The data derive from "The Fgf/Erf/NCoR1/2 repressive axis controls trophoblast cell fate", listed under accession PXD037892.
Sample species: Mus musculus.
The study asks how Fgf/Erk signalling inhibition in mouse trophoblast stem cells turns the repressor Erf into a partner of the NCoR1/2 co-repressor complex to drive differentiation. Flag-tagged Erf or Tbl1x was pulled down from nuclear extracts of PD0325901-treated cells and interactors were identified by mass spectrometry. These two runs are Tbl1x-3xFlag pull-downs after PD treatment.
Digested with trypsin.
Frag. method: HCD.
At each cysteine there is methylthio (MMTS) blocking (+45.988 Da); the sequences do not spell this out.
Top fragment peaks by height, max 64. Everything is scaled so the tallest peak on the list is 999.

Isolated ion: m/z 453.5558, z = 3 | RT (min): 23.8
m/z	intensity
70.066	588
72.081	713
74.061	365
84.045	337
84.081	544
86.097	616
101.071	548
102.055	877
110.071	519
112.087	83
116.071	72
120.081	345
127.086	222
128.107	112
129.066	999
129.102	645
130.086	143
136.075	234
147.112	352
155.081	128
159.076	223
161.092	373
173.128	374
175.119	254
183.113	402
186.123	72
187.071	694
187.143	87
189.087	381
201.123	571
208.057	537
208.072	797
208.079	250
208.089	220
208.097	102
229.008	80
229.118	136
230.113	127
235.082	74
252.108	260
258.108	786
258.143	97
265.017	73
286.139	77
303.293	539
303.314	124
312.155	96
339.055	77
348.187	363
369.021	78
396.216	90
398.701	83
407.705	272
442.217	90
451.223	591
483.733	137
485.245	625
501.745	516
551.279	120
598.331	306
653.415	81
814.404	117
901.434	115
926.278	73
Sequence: AGEVTSSEIHNSK, 99%
Calculated monoisotopic mass: 1357.6474 Da; Precursor error: -1.3 ppm; Explained intensity: 71%; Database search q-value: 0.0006; Protein match: Cytoskeleton-associated protein 2 (Ckap2, Q3V1H1); Position in protein: 107-119; Residues the ladder does not order: A1-G2, S7-E8, N11-S12
Annotated peaks:
- 147.112: y1
- 74.061: y1(2+)
- 348.187: y3
- 485.245: y4
- 598.331: y5
- 814.404: y7
- 407.705: y7(2+)
- 901.434: y8
- 451.223: y8(2+)
- 501.745: y9(2+)
- 551.279: y10(2+)
- 129.066: b2
- 258.108: b3
- 129.102: y1-18
- 130.086: y1-17
- 398.701: y7-18(2+)
- 442.217: y8-18(2+)
- 101.071: a2
- 230.113: a3
- 159.076: internal GE-28
- 161.092: internal TS-28
- 173.128: internal VT-28
- 183.113: internal VT-18
- 187.071: internal GE
- 189.087: internal TS
- 201.123: internal VT
- 229.118: internal EV
- 252.108: internal HN
- 286.139: internal GEV
- 72.081: immonium V
- 84.045: immonium E-18
- 84.081: immonium K-17
- 86.097: immonium L/I
- 102.055: immonium E
- 110.071: immonium H